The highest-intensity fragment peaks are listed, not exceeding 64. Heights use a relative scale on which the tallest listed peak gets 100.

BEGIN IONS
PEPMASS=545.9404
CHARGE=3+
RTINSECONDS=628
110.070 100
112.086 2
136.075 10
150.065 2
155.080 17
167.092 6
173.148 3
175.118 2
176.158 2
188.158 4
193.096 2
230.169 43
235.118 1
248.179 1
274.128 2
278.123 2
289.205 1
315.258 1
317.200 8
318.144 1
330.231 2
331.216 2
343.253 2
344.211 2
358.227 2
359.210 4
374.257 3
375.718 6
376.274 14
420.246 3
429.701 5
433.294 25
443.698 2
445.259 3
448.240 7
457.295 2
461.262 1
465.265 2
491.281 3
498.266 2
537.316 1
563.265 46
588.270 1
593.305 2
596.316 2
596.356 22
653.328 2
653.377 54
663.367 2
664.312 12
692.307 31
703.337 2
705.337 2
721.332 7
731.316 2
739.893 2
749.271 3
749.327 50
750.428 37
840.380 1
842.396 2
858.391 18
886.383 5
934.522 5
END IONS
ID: (+229.16)-SMDEGHPGYGK(+229.16)
Confidence: confident
PTMs: a TMT 6/10/11-plex tag on the N-terminus and a TMT 6/10/11-plex tag on K11 | Monoisotopic mass: 1634.8128 Da | Bond coverage: 10 of 10 | Specificity: one end was not made by the enzyme | Residues the ladder does not order: none
Annotated peaks: immonium H at 110.070 | immonium Y at 136.075 | PG internal at 155.080 | tag ion at 230.169 | HP internal at 235.118 | a1 at 289.205 | b1 at 317.200 | PGY internal at 318.144 | y5 2+ at 375.718 | y1 at 376.274 | a2 at 420.246 | y2 at 433.294 | b6 2+ at 443.698 | b2 at 448.240 | b3 at 563.265 | y3 at 596.356 | y4 at 653.377 | a4 at 664.312 | b4 at 692.307 | a5 at 721.332 | b5-H2O at 731.316 | b5 at 749.327 | y5 at 750.428 | a6 at 858.391 | b6 at 886.383

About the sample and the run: The proteins were cleaved with trypsin. Fragmentation technique: HCD.